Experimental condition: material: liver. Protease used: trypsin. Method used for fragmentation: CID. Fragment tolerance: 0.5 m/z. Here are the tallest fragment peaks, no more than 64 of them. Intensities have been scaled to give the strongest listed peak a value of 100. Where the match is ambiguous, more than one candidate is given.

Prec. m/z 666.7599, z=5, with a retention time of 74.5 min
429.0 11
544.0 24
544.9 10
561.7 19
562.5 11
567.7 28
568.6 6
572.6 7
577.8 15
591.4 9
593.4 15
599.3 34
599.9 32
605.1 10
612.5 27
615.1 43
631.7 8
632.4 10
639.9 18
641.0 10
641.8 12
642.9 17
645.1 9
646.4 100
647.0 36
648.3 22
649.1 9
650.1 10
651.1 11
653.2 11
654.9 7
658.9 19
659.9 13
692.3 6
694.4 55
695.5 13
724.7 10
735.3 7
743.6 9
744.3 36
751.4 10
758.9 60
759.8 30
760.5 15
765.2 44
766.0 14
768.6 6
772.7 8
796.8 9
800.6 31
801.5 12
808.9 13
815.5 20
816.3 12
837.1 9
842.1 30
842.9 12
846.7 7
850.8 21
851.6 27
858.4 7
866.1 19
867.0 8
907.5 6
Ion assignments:
694.4 → y12++
744.3 → y6
800.6 → b14++
815.5 → y14++
842.1 → b15-H2O++
866.1 → y15++
907.5 → b16++
Matches:
1. IHTIVISVQHNEDITLEAMQEALKEQVIK (confidence 90%)
Chemical formula: C146H245N39O47S | Monoisotopic mass: 3328.7701 Da | Precursor error: -2.1 ppm | Matched intensity: 17% | Bond coverage: 5 of 28 | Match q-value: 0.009 | Residues whose order the peaks leave open: I1-I14, A18-L23, K24-K29